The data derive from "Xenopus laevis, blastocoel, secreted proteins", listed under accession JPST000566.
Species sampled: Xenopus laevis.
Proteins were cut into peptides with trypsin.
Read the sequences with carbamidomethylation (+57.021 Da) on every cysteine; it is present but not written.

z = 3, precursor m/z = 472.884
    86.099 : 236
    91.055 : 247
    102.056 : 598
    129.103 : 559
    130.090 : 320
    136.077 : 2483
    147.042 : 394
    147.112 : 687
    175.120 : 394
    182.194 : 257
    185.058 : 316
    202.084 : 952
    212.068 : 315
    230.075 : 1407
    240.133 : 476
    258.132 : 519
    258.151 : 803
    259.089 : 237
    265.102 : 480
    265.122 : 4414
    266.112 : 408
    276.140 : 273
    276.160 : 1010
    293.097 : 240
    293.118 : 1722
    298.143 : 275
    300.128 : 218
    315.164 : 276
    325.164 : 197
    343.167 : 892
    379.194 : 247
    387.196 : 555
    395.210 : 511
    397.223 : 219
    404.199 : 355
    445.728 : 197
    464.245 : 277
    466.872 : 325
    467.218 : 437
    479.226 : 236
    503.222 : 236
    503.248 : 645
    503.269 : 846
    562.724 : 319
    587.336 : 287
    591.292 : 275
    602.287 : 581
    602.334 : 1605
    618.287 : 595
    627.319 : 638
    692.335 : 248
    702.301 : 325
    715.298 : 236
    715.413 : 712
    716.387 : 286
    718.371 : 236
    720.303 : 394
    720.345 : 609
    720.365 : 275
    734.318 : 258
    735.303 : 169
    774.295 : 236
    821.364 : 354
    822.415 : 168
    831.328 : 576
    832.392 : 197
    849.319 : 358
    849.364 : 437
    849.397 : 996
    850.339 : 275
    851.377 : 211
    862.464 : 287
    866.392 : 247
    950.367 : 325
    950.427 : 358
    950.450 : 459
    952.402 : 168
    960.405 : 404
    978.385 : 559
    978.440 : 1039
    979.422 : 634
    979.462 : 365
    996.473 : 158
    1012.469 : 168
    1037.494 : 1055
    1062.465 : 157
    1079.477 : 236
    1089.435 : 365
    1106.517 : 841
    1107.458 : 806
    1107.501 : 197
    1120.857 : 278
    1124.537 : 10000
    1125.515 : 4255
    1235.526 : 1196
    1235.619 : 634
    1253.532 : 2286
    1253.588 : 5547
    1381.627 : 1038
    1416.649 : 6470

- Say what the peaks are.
  Imm-E = 102.056; y1-H2O = 129.103; y1-NH3 = 130.090; Imm-Y = 136.077; y1 = 147.112; y2-H2O = 258.151; a2 = 265.122; y2 = 276.160; b2 = 293.118; y3-H2O = 387.196; y7 2+ = 445.728; precursor-H2O 3+ = 466.872; precursor-NH3 3+ = 467.218; b9-NH3 2+ = 562.724; y10-H2O 2+ = 618.287; y10 2+ = 627.319; y6 = 734.318; b7-NH3 = 866.392; b8 = 1012.469; y8 = 1037.494; y9-H2O = 1106.517; y9-NH3 = 1107.501; y9 = 1124.537; y10-H2O = 1235.526; b10-NH3 = 1253.532; y10 = 1253.588; precursor = 1416.649

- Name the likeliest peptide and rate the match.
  {"YESFRAEEEEK": "near certain"}
Likely co-fragmented peptide: DNIVVNDR, charge 2, m/z 472.75; its peaks: y1 = 175.120; b3 = 343.167; y3 = 404.199; y4 = 503.269; y5 = 602.334; y6 = 715.413